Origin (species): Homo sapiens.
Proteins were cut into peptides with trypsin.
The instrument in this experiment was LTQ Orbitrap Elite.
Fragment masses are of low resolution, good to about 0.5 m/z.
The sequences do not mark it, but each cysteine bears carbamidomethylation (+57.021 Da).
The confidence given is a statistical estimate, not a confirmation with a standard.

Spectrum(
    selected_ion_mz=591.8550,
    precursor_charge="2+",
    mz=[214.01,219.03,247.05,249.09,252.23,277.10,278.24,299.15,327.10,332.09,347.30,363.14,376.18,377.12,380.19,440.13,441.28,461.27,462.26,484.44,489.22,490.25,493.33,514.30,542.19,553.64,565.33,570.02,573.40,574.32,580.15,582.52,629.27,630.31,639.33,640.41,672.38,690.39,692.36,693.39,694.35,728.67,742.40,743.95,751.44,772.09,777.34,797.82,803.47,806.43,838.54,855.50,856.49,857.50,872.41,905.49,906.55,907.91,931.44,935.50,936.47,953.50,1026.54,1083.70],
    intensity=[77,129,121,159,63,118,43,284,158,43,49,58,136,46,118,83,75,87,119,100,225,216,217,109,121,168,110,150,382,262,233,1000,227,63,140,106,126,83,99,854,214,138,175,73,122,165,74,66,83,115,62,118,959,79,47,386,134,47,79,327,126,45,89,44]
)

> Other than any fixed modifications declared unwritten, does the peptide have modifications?
Yes, as follows: a SILAC label on K11.

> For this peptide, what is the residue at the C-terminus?
K, that is, lysine.

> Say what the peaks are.
252.23 (y2), 380.19 (y3), 493.33 (y4), 693.39 (y6), 347.30 (y6++), 856.49 (y7), 1026.54 (y9), 1083.70 (y10), 214.01 (b3), 327.10 (b4), 690.39 (b7), 803.47 (b8), 931.44 (b9), 363.14 (y3-NH3), 838.54 (y7-H2O), 672.38 (b7-H2O), 299.15 (a4), 462.26 (a5), 582.52 (prec-H2O++), 694.35 (y6 13C), 857.50 (y7 13C)

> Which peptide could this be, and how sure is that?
{"VGGIYTVLQTK[+4.0251]": "90%", "VGGIYTVIQTK[+4.0251]": "5%"}
Mass alone cannot separate the I and L versions.

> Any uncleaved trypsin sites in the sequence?
Missed cleavages: none.

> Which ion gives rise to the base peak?
The m/z 582.52 peak is prec-H2O++, meaning the whole peptide after loss of water.

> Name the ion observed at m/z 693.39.
Assignment for m/z 693.39: y6, i.e. the last 6 residues (TVLQTK), charge 1+.